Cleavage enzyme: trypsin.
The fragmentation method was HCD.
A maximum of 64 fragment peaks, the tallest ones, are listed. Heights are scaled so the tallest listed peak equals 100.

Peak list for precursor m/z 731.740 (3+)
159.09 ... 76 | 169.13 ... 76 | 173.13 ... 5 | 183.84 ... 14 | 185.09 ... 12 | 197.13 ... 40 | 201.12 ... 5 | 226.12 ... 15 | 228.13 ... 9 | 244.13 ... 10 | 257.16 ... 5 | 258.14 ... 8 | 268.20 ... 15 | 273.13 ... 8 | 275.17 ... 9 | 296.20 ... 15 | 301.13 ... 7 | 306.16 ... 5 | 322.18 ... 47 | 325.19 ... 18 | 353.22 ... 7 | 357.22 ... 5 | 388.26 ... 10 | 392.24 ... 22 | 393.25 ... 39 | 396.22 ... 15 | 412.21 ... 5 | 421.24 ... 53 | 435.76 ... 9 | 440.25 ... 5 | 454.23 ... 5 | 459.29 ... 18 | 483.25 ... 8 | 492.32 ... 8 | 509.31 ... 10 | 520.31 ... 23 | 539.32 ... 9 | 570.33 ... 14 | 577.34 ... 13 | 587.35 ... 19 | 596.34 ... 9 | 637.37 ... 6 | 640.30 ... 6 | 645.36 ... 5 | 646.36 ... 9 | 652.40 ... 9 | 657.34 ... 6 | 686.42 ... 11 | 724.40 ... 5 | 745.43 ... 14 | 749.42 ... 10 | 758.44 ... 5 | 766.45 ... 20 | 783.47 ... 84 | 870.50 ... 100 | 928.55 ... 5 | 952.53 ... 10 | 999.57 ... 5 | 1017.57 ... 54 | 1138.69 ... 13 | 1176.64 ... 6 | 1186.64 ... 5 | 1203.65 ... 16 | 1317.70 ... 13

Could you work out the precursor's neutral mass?
Computed: 2192.198 Da. Method: (m/z − 1.00728) × 3.

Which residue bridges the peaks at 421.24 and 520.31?
With a residue mass of 99.07, valine (V) matches the gap of 99.07.

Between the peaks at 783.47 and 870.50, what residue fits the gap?
Observed difference: 87.03. Matching residue: serine (S). Residue mass: 87.03.

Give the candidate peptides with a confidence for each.
(pyro)-QIPVVGSVLNWFSPVQALQK
Reliability: very strong
Competing matches: -

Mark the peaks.
W immonium: 159.09
SP internal: 185.09
a2: 197.13
VGS-H2O internal: 226.12
LN internal: 228.13
VGS internal: 244.13
y2-H2O: 257.16
y2-NH3: 258.14
NW-CO internal: 273.13
y2: 275.17
PVV internal: 296.20
NW internal: 301.13
b3: 322.18
PVQ internal: 325.19
PVVG internal: 353.22
GSVL internal: 357.22
y3: 388.26
y7 2+: 392.24
a4: 393.25
PVQA internal: 396.22
b4: 421.24
y8 2+: 435.76
PVVGS internal: 440.25
y4: 459.29
a5: 492.32
PVQAL internal: 509.31
b5: 520.31
PVVGSV internal: 539.32
y5-NH3: 570.33
b6: 577.34
y5: 587.35
PVQALQ internal: 637.37
b7-H2O: 646.36
y6: 686.42
b8-H2O: 745.43
y7-NH3: 766.45
y7: 783.47
y8: 870.50
y9-H2O: 999.57
y9: 1017.57
b11: 1176.64
y10: 1203.65
y11: 1317.70

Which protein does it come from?
Pyridoxal-dependent decarboxylase domain-containing protein 1 (PDXDC1, Q6P996), residues 640 to 659.

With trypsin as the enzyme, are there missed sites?
Zero missed sites.

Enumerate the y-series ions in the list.
y2, y3, y4, y5, y6, y7, y8, y9, y10 and y11.